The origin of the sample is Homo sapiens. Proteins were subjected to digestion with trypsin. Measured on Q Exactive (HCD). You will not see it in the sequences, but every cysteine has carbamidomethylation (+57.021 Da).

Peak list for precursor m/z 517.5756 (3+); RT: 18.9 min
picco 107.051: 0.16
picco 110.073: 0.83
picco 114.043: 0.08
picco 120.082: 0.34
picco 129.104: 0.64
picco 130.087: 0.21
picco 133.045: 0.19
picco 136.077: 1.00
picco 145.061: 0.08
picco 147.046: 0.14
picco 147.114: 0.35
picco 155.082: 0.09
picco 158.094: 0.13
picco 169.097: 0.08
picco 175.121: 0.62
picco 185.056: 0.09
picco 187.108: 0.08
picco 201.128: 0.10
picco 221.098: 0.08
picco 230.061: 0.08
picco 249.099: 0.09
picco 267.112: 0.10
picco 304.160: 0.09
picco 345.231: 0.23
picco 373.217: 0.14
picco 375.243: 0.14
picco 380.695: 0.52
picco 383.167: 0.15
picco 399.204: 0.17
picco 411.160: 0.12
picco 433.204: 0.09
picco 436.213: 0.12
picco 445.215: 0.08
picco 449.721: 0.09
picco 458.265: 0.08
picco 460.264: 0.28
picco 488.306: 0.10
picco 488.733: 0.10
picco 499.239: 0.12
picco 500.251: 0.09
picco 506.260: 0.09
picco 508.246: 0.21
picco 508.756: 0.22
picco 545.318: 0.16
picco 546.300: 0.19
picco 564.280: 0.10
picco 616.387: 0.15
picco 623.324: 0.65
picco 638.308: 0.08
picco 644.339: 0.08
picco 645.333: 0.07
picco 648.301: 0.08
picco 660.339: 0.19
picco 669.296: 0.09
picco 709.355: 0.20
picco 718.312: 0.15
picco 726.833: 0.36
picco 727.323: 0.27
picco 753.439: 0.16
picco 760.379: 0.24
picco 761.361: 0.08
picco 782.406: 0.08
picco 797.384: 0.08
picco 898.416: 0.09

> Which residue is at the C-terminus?
It is arginine (R).

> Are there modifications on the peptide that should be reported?
The answer is no.

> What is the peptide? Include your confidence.
1. CDTYLTHDSPSVR	confident, 99%

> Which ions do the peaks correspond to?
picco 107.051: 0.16 unknown
picco 110.073: 0.83 imm H
picco 114.043: 0.08 unknown
picco 120.082: 0.34 unknown
picco 129.104: 0.64 unknown
picco 130.087: 0.21 unknown
picco 133.045: 0.19 a1+
picco 136.077: 1.00 imm Y
picco 145.061: 0.08 unknown
picco 147.046: 0.14 unknown
picco 147.114: 0.35 unknown
picco 155.082: 0.09 unknown
picco 158.094: 0.13 y1-NH3+
picco 169.097: 0.08 unknown
picco 175.121: 0.62 y1+
picco 185.056: 0.09 unknown
picco 187.108: 0.08 unknown
picco 201.128: 0.10 unknown
picco 221.098: 0.08 unknown
picco 230.061: 0.08 unknown
picco 249.099: 0.09 unknown
picco 267.112: 0.10 unknown
picco 304.160: 0.09 unknown
picco 345.231: 0.23 unknown
picco 373.217: 0.14 unknown
picco 375.243: 0.14 unknown
picco 380.695: 0.52 unknown
picco 383.167: 0.15 unknown
picco 399.204: 0.17 y7++
picco 411.160: 0.12 unknown
picco 433.204: 0.09 unknown
picco 436.213: 0.12 unknown
picco 445.215: 0.08 unknown
picco 449.721: 0.09 y8++
picco 458.265: 0.08 y4+
picco 460.264: 0.28 unknown
picco 488.306: 0.10 unknown
picco 488.733: 0.10 unknown
picco 499.239: 0.12 unknown
picco 500.251: 0.09 unknown
picco 506.260: 0.09 y9++
picco 508.246: 0.21 unknown
picco 508.756: 0.22 unknown
picco 545.318: 0.16 unknown
picco 546.300: 0.19 unknown
picco 564.280: 0.10 unknown
picco 616.387: 0.15 unknown
picco 623.324: 0.65 unknown
picco 638.308: 0.08 y11++
picco 644.339: 0.08 unknown
picco 645.333: 0.07 unknown
picco 648.301: 0.08 unknown
picco 660.339: 0.19 y6+
picco 669.296: 0.09 unknown
picco 709.355: 0.20 unknown
picco 718.312: 0.15 unknown
picco 726.833: 0.36 unknown
picco 727.323: 0.27 unknown
picco 753.439: 0.16 unknown
picco 760.379: 0.24 unknown
picco 761.361: 0.08 unknown
picco 782.406: 0.08 unknown
picco 797.384: 0.08 y7+
picco 898.416: 0.09 unknown

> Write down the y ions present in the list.
y1, y4, y6, y7, y8, y9 and y11.

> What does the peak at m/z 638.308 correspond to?
You are looking at y11++ at m/z 638.308, which corresponds to the last 11 residues (TYLTHDSPSVR), charge 2+.

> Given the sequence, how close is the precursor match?
The m/z calculates to 517.5683, so the error is +14.1 ppm.

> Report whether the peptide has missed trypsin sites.
None were missed.